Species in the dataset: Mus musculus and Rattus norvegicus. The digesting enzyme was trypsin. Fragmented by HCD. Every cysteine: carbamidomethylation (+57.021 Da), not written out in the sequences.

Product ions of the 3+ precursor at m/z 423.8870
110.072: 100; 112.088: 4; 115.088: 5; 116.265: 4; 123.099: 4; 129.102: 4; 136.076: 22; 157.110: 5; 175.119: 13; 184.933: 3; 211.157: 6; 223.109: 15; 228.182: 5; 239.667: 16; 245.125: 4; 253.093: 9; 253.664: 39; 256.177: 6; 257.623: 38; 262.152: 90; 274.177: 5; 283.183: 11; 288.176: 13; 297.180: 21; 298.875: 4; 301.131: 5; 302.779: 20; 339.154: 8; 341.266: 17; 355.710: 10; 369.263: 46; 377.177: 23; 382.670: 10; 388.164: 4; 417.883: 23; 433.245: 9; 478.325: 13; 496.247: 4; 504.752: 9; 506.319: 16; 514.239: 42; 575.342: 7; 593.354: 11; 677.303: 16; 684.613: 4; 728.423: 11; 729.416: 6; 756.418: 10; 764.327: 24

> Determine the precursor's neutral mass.
It comes to 1268.639 Da, via (m/z − 1.00728) × 3.

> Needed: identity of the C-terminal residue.
R (arginine).

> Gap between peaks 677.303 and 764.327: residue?
Delta = 87.024; match: serine (S) (residue mass 87.032).

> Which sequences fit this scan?
RVLHSYHDSR
Match confidence: high

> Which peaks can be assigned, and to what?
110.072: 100 [immonium H]; 112.088: 4 [immonium R-NH3]; 115.088: 5 [?]; 116.265: 4 [?]; 123.099: 4 [?]; 129.102: 4 [?]; 136.076: 22 [immonium Y]; 157.110: 5 [y(1)-H2O]; 175.119: 13 [y(1)]; 184.933: 3 [?]; 211.157: 6 [?]; 223.109: 15 [?]; 228.182: 5 [a(2)]; 239.667: 16 [?]; 245.125: 4 [y(2)-NH3]; 253.093: 9 [int(HD)]; 253.664: 39 [b(4)²⁺]; 256.177: 6 [b(2)]; 257.623: 38 [y(4)²⁺]; 262.152: 90 [y(2)]; 274.177: 5 [?]; 283.183: 11 [?]; 288.176: 13 [b(5)-H2O²⁺]; 297.180: 21 [b(5)²⁺]; 298.875: 4 [?]; 301.131: 5 [int(YH)]; 302.779: 20 [?]; 339.154: 8 [y(5)²⁺]; 341.266: 17 [a(3)]; 355.710: 10 [?]; 369.263: 46 [b(3)]; 377.177: 23 [y(3)]; 382.670: 10 [y(6)²⁺]; 388.164: 4 [int(HSY)]; 417.883: 23 [prec-H2O³⁺]; 433.245: 9 [?]; 478.325: 13 [a(4)]; 496.247: 4 [b(8)-NH3²⁺]; 504.752: 9 [b(8)²⁺]; 506.319: 16 [b(4)]; 514.239: 42 [y(4)]; 575.342: 7 [b(5)-H2O]; 593.354: 11 [b(5)]; 677.303: 16 [y(5)]; 684.613: 4 [?]; 728.423: 11 [a(6)]; 729.416: 6 [?]; 756.418: 10 [b(6)]; 764.327: 24 [y(6)]

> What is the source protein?
Septin-6 (Septin6, Q9R1T4, Mus musculus), residues 138 to 147 (not unique: other genes encoding it, 1).

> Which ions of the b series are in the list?
b2, b3, b4, b5, b6 and b8.

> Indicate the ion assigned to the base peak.
The peak at m/z 110.072 is assigned to immonium H, which represents the immonium ion of histidine.

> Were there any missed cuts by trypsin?
The number of missed sites is 1: after R1.